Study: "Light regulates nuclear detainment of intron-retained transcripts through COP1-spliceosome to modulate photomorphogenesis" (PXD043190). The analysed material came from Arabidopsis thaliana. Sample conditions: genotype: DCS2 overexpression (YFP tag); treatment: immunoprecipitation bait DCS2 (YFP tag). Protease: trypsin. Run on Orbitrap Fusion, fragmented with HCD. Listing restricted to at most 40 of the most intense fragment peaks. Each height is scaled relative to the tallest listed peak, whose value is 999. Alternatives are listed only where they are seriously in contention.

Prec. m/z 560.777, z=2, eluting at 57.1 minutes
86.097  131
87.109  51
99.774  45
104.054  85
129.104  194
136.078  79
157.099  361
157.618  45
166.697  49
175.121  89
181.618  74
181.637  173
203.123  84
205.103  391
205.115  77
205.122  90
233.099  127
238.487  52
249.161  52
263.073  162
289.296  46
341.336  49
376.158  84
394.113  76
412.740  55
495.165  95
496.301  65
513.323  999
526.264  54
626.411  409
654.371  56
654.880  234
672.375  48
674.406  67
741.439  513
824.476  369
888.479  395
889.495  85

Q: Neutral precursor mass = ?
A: Using (m/z − 1.00728) × 2, the mass is 1119.539 Da.

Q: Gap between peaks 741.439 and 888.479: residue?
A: The difference is 147.040, which corresponds to methionine (M) with oxidation, residue mass 147.035.

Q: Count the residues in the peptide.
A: 10 amino acid residues.

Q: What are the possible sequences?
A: TMM[Oxidation]DLPAGLR
Probability: 99%

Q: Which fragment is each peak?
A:
175.12,y1
513.32,y5
626.41,y6
741.44,y7
888.48,y8
233.10,b2
495.17,b4
496.30,y5-NH3
824.48,y8-CH4SO
205.10,a2
376.16,internal-M[Oxidation]DL
394.11,internal-MM[Oxidation]D
86.10,immonium L/I
104.05,immonium M

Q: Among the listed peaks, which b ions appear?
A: b2 and b4.

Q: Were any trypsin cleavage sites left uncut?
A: Zero.

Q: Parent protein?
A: Protein RETICULATA-RELATED 1, chloroplastic (AN1_LOCUS23219, A0A654G4D5), residues 187 to 196 (other genes whose proteins hold it: 4).

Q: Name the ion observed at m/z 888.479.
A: The signal at m/z 888.479 is annotated y8: the last 8 residues (MDLPAGLR), charge 1+.